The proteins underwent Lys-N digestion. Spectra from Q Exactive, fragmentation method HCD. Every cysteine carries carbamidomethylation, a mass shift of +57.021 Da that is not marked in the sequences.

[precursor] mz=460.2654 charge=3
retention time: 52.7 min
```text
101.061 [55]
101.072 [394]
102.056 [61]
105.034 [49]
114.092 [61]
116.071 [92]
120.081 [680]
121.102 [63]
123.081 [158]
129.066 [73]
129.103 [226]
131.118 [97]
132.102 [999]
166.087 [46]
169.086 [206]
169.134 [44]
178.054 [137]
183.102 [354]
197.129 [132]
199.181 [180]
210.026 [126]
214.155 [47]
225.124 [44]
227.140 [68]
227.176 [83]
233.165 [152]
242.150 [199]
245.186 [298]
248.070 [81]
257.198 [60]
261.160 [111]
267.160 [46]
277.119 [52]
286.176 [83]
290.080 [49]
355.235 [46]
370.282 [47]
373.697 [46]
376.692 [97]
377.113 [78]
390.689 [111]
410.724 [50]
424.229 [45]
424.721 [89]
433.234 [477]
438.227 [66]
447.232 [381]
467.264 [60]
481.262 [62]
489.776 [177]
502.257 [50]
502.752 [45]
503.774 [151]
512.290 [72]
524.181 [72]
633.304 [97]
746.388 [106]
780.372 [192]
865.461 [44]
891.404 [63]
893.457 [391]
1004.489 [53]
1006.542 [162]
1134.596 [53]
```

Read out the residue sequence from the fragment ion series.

Precursor record: m/z 460.2654 | charge 3+ | neutral mass 1377.774 Da.

b series, read from the N-terminus, beginning at a proton (1.007):
b2 257.198: +256.191 = tentatively K + K
b? 633.304: +376.106 = an open gap
b? 780.372: +147.068 = F
b? 893.457: +113.085 = L/I
b? 1006.542: +113.085 = L/I
b? 1134.596: +128.054 = Q
From the last b ion to the whole peptide (MH+, less water): 226.18 = tentatively L/I + L/I

From these steps alone: <256.191><376.106>FLLQ<226.18>. L stands for leucine or isoleucine, which have the same mass.

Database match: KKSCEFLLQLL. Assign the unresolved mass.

KK accounts for the 256.191 gap (calc. 256.190).
SC(+57.02)E accounts for the 376.106 gap (calc. 376.105).
LL accounts for the 226.18 gap (calc. 226.168).
Calculated mass 1377.769 Da; observed 1377.774 Da.

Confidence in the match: 99%
Matched peaks: 101.072: imm Q, 102.056: imm E, 114.092: y1-H2O, 120.081: imm F, 129.103: b2^2+, 132.102: y1, 214.155: internal LQ-CO, 227.176: y2-H2O, 233.165: internal FL-CO, 242.150: internal LQ, 245.186: y2, 248.070: internal SC, 257.198: b2, 261.160: internal FL, 277.119: internal EF, 290.080: internal CE, 355.235: y3-H2O, 377.113: internal SCE, 390.689: b6^2+, 438.227: b7-H2O^2+, 447.232: b7^2+, 503.774: b8^2+, 524.181: internal SCEF, 633.304: b5, 780.372: b6, 865.461: a7, 893.457: b7, 1006.542: b8, 1134.596: b9